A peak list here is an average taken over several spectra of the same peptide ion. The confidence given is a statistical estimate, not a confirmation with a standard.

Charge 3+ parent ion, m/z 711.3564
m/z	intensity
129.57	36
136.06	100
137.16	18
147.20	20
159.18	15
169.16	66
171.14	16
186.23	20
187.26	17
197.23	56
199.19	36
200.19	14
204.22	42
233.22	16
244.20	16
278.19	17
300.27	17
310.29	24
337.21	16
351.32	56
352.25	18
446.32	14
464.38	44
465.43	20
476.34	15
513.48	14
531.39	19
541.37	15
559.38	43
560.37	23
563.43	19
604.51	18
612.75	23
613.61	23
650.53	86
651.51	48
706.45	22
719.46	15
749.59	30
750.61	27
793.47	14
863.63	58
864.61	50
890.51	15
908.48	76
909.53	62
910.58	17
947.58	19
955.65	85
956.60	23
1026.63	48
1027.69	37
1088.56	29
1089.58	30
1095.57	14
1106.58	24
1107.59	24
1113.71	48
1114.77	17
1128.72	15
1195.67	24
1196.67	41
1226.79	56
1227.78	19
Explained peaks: y1 +K (147.20), y2 +G (204.22), y3 +F (351.32), y4 +L (464.38), y5 +V (563.43), y6 +S (650.53), y7 +V (749.59), y8 +N (863.63), y9 +Y (1026.63), b2 +KD (244.20), b5 +ESV (559.38), b6 +F (706.45), b7 +S (793.47), b8 +D (908.48), b10 +PT (1106.58), y2-H2O (186.23), b5-H2O (541.37), b8-H2O (890.51), b10-H2O (1088.56), a5 (531.39), immonium Y (136.06), y3+i (352.25), y6+i (651.51), y9+i (1027.69)
Call: KDESVFSDPTYNVSVLFGK (high)
Share of listed intensity explained: 45%; Backbone bonds with an ion: 14 of 18

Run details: The sample was sourced from Zea mays. Frag. method: HCD. The fragment scans are low resolution (about ±0.5 m/z).